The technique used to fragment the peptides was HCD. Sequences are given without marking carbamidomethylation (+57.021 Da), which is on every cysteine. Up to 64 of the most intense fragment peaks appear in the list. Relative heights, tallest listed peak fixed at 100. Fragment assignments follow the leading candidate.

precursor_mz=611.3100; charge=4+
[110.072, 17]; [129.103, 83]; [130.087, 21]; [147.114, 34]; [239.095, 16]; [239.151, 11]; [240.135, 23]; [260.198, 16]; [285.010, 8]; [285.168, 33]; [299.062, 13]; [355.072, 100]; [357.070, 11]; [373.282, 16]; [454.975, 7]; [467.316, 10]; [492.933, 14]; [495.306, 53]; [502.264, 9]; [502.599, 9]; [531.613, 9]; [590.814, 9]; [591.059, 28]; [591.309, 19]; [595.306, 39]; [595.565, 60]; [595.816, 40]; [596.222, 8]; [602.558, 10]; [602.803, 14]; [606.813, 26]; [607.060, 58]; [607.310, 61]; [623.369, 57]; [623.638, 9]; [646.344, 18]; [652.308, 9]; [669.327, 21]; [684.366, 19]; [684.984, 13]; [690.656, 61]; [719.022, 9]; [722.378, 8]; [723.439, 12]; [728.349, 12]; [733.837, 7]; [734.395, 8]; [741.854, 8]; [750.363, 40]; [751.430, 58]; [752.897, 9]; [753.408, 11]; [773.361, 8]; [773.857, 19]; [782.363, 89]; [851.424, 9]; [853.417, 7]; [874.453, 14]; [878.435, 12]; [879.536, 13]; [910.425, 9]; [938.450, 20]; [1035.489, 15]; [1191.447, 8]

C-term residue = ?
Residue: lysine (K).

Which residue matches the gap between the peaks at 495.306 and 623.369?
The gap amounts to 128.063; the matching residue is glutamine (Q) at residue mass 128.059.

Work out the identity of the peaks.
110.072: H immonium
129.103: y1-H2O
130.087: y1-NH3
147.114: y1
239.151: b4-H2O++
260.198: y2
285.168: b2
373.282: y3
495.306: b4
502.264: b12+++
502.599: b12+++ 13C
606.813: prec-H2O++++
607.060: prec-NH3++++
607.310: prec-NH3++++ 13C
623.369: b5
652.308: y11++
684.366: b11++
690.656: b17+++
722.378: y6
728.349: b18+++
733.837: y12++
734.395: b6-NH3
750.363: y13-CH4SO++
751.430: b6
752.897: b12++
773.361: y13-H2O++
773.857: y13-NH3++
782.363: y13++
851.424: y7
874.453: y8-CH4SO
938.450: y8
1035.489: b17++

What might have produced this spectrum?
RQPLQQKPYNNHSEM(ox)SDLLK
Reliability: almost certain
Competing matches: none found